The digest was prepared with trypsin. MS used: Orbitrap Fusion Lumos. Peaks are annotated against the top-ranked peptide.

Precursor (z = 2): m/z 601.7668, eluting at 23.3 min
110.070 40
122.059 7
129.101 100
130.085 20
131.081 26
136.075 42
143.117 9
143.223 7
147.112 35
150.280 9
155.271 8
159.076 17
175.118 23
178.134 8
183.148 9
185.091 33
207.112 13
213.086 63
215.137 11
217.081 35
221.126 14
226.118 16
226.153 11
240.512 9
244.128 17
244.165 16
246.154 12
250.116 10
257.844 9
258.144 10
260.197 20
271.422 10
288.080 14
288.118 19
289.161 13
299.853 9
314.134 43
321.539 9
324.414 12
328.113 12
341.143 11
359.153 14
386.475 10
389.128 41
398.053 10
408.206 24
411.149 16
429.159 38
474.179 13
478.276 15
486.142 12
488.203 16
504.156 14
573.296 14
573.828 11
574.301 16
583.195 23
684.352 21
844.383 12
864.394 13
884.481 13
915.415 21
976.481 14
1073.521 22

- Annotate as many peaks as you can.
  147.112 (y1 +K), 408.206 (y4 +SSS), 684.352 (y6 +YL), 844.383 (y7 +C(+57.02)), 915.415 (y8 +A), 159.076 (b2 +SA), 288.118 (b3 +E), 359.153 (b4 +A), 129.101 (y1-18), 130.085 (y1-17), 341.143 (b4-18), 131.081 (a2), 136.075 (immonium Y)

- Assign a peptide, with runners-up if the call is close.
  SAEAC(+57.02)YLSSSK - 99%